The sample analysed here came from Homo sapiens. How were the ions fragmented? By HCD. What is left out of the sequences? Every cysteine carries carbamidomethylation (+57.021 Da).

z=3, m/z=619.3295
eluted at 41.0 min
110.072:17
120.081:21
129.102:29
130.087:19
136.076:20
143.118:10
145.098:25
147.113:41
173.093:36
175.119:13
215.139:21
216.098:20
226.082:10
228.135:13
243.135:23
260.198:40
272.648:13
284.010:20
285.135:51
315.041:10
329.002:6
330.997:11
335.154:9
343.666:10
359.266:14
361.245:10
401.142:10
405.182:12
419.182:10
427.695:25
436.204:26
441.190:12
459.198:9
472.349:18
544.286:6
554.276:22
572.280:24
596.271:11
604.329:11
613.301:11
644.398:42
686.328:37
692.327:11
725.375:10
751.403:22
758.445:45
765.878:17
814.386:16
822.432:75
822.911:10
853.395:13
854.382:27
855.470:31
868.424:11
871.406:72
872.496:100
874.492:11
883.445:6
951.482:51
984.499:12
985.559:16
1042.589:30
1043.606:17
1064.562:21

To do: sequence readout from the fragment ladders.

The neutral mass of the precursor (m/z 619.3295, 3+) is 1854.967 Da.

Start at 19.018 (water plus a proton) and follow the y series from the C-terminus:
y1 147.113: +128.095 = K
y2 260.198: +113.085 = L/I
y3 359.266: +99.068 = V
y4 472.349: +113.083 = L/I
y6 644.398: +172.049 = a gap, perhaps D + G
y7 758.445: +114.047 = N
y8 872.496: +114.051 = N
y10 1042.589: +170.093 = a gap, perhaps A + V, or G + L/I
From the last y ion to the whole peptide (MH+): 813.38 = a gap (residues unknown)

b series, read from the N-terminus, beginning at a proton (1.007):
b2 285.135: +284.128 = a gap, perhaps F + H
b4 459.198: +174.063 = maybe S + S
b5 572.280: +113.082 = L/I
b6 686.328: +114.048 = N
b7 814.386: +128.058 = Q
b8 871.406: +57.020 = G
b9 984.499: +113.093 = L/I

Reading, N- to C-terminus: [284.128][174.063]LNQGLNN[172.049]LVLK (unresolved stretches are given as masses). Each L may be isoleucine.

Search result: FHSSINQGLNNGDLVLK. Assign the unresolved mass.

- FH: calculated 284.127, observed 284.128
- SS: calculated 174.064, observed 174.063
- GD: calculated 172.048, observed 172.049
The peptide's calculated mass is 1854.959 Da.

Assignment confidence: 99%
Marked peaks: y1 147.113, y2 260.198, y3 359.266, y4 472.349, y6 644.398, y7 758.445, y8 872.496, y9 985.559, y10 1042.589, b2 285.135, b4 459.198, b5 572.280, b6 686.328, b6++ 343.666, b7 814.386, b8 871.406, b8++ 436.204, b9 984.499, y1-H2O 129.102, y1-NH3 130.087, y8-NH3 855.470, b4-H2O 441.190, b5-H2O 554.276, b6-NH3++ 335.154, b8-H2O 853.395, b8-NH3 854.382, b8-NH3++ 427.695, a5 544.286, IN internal 228.135, NNGD internal 401.142, imm. H 110.072, imm. F 120.081